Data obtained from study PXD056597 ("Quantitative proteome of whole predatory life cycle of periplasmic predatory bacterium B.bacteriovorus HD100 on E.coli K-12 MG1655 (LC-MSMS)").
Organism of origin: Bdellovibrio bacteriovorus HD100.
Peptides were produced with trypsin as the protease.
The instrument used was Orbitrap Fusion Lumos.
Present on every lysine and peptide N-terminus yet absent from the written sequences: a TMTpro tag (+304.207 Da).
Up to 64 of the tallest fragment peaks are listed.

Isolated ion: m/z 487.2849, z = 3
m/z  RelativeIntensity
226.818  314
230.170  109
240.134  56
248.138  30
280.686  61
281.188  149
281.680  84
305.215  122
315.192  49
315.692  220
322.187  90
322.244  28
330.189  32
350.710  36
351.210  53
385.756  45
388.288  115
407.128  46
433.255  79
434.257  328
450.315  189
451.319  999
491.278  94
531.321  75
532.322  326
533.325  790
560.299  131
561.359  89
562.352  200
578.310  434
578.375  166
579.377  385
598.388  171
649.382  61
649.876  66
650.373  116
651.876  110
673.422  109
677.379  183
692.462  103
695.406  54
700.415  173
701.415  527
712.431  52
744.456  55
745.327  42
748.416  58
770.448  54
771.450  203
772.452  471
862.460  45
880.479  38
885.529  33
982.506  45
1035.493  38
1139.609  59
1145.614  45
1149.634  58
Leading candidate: GESVANFK
Conf.: high, 99%
Modifications: only the fixed ones | Formula: C53[13C]14H108N12[15N]4O19 | Mass error: +0.1 ppm | Backbone bonds with an ion: 6 of 7 | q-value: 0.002 | Protein: 23S rRNA methyltransferase (Bd1632, Q6MMJ6) | Position in protein: 191-198 | Measured neutral mass: 1458.833 Da | Order taken from the database: G1-E2
Fragment assignments: 305.215: cleaved tag, 433.255: y5-NH3 2+, 451.319: y1, 491.278: b2, 560.299: b3-H2O, 578.310: b3, 598.388: y2, 649.382: a4, 677.379: b4, 695.406: y3-NH3, 712.431: y3, 748.416: b5, 862.460: b6